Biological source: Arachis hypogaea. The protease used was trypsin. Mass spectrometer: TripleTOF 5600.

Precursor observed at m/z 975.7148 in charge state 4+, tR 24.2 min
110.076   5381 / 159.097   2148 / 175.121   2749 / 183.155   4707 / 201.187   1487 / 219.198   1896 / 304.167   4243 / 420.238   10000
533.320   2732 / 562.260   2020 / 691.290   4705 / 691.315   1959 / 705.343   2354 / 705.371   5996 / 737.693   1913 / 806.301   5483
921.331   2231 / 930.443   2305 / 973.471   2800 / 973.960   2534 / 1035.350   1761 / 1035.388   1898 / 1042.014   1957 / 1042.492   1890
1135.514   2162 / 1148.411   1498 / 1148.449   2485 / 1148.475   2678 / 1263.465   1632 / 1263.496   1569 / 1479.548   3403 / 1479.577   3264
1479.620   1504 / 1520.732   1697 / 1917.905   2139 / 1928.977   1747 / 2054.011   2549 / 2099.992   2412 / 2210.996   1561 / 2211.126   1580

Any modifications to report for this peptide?
Yes, an iTRAQ 8-plex tag on the N-terminus.

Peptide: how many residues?
Number of residues: 30.

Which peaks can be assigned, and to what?
175.121 y1 | 304.167 y2 | 691.290 y5 | 806.301 y6 | 921.331 y7 | 1035.388 y8 | 1148.475 y9 | 1263.496 y10 | 1479.577 y12 | 420.238 b1 | 533.320 b2 | 705.371 b4 | 1135.514 b7 | 1520.732 b10 | 973.471 b14(2+) | 1042.014 b15(2+) | 737.693 b16(3+)

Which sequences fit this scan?
[iTRAQ8plex]-DIGDWEDTQRPLQSHQPLSEDLNDDEEEER - almost certain

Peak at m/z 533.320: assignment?
m/z 533.320 corresponds to b2, i.e. the first 2 residues (DI), charge 1+.

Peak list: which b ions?
b1, b2, b4, b7, b10, b14, b15 and b16.

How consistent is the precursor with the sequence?
Calculated m/z 975.6991 implies an error of +16.1 ppm.

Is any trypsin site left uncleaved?
No missed cleavages.